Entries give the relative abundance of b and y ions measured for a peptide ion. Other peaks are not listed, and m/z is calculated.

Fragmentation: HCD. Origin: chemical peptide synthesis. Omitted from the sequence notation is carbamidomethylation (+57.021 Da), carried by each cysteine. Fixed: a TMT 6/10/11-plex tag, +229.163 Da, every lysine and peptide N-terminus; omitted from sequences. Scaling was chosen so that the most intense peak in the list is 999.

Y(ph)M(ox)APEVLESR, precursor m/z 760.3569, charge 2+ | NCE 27
175.119 200 y1
262.151 999 y2
391.194 130 y3
473.200 120 b1
504.278 180 y4
603.346 270 y5
620.235 50 b2
691.272 150 b3
829.441 150 y7
900.479 60 y8
917.368 140 b5
1016.436 90 b6
1047.514 20 y9
1129.520 60 b7
1258.563 130 b8
1345.595 20 b9

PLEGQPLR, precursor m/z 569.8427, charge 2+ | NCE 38
175.119 230 y1
385.256 40 y3
440.307 40 b2
569.350 130 b3
570.336 999 y5
626.371 40 b4
699.378 20 y6
754.430 120 b5
812.462 20 y7

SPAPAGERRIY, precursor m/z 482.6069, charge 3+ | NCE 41
182.081 40 y1
304.187 70 y4++
317.202 549 b1
397.219 10 y6++
414.255 30 b2
451.266 60 y3
481.264 140 y8++
485.292 999 b3
498.277 30 b8++
516.783 40 y9++
565.309 200 y10++
607.367 50 y4
653.382 10 b5
710.403 30 b6
736.410 10 y5
793.432 30 y6
839.446 30 b7
864.469 30 y7
961.521 80 y8
1032.558 20 y9

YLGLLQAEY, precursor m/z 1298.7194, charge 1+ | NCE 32
393.234 400 b1
506.318 360 b2
510.219 10 y4
563.339 649 b3
676.423 999 b4
789.507 659 b5
917.566 539 b6
988.603 240 b7
1117.646 250 b8

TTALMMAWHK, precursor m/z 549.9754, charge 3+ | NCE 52
257.171 180 y2++
331.218 170 b1
376.276 639 y1
432.266 370 b2
503.303 999 b3
513.335 240 y2
616.387 749 b4
699.414 20 y3
747.427 230 b5
878.468 30 b6